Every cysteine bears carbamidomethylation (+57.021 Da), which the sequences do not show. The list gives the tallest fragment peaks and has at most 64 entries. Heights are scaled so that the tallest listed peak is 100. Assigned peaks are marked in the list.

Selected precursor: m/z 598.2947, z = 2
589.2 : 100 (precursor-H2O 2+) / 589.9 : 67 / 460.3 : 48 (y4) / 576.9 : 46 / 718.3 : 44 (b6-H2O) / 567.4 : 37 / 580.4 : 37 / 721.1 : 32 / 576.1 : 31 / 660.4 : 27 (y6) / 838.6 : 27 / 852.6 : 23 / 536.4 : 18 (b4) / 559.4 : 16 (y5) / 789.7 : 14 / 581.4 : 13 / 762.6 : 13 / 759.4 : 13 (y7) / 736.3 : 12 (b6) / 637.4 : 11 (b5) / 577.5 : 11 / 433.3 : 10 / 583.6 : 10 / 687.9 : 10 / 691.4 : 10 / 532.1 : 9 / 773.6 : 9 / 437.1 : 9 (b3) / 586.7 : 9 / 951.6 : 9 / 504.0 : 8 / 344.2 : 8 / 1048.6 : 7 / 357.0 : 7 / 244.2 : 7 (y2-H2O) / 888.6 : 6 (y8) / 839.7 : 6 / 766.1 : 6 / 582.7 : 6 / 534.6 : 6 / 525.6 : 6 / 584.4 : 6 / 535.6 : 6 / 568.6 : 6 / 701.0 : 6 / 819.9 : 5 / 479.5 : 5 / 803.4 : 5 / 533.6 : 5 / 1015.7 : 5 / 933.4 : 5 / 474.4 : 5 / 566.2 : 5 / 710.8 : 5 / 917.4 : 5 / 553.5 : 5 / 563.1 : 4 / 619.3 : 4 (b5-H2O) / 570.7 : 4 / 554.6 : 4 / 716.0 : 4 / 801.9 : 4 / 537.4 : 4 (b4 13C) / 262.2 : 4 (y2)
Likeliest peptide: (carb)-TYEVTVPTDK (good)
Mods: carbamylation on the N-terminus
Formula: C52H82N12O20
Calculated monoisotopic mass: 1194.5768 Da
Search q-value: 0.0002
Protein: Iron-uptake system-binding protein (feuA, P40409)
Residues: 47-56
Observed mass: 1194.575 Da

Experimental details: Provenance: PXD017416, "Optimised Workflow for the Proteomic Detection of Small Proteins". Origin (species): Bacillus subtilis subsp. subtilis str. 168. Sample details: strain: 168 trp+; material: cells; extract: Lys-C digest; method: LTQ Orbitrap Elite, CID. Ion dissociation was performed by CID. Expect fragment mass errors of up to 0.5 m/z.